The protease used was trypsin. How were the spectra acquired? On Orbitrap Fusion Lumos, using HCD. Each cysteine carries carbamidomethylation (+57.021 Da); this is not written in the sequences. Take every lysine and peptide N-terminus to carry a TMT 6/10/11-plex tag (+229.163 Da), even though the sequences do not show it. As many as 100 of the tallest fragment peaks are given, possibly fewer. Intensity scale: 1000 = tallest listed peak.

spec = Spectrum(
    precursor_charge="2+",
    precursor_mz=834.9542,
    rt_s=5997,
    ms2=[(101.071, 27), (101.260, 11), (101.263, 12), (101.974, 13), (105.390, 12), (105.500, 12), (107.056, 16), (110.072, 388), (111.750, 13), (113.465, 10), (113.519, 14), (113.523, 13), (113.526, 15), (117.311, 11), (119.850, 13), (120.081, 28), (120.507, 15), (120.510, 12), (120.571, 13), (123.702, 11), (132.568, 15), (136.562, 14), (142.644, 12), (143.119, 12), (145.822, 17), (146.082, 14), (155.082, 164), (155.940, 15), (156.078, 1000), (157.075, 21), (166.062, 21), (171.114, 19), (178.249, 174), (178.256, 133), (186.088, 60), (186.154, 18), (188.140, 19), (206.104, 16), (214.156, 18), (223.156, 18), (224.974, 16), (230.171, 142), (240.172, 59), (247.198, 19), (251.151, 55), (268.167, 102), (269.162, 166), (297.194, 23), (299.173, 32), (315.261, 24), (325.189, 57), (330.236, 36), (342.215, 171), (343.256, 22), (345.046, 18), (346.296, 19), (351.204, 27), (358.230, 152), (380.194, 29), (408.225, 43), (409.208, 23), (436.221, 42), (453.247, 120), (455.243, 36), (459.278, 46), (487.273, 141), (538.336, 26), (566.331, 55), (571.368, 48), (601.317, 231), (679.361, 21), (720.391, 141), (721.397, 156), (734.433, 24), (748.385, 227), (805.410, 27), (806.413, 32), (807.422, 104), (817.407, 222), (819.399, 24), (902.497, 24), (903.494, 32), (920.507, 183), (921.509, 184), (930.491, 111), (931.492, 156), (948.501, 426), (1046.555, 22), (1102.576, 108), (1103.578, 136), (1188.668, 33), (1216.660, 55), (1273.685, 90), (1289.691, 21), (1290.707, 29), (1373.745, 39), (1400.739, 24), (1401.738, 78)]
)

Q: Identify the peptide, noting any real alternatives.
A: QENFSLPGLGQIH
Confidence: 99%

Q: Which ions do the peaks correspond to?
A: 101.071 Q immonium, 110.072 H immonium, 120.081 F immonium, 143.119 internal-GL-CO, 155.082 internal-PG, 156.078 y1, 171.114 internal-GL, 186.088 internal-GQ, 230.171 tag ion, 251.151 y2-H2O, 268.167 internal-LPG, 269.162 y2, 299.173 internal-LGQ, 325.189 internal-PGLG, 330.236 a1, 358.230 b1, 380.194 y3-NH3, 453.247 internal-PGLGQ, 459.278 a2, 487.273 b2, 566.331 internal-PGLGQI, 601.317 b3, 720.391 a4, 721.397 y7, 748.385 b4, 817.407 b5-H2O, 920.507 a6, 921.509 y9, 930.491 b6-H2O, 948.501 b6, 1102.576 b8, 1103.578 b8 iso1, 1400.739 b11

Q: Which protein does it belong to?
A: Hydrogenase (NiFe) small subunit HydA (Dhaf_2743, B8FWF7), residues 310 to 322.

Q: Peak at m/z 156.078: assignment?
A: The annotation at m/z 156.078 is y1, which stands for the last residue (H), charge 1+.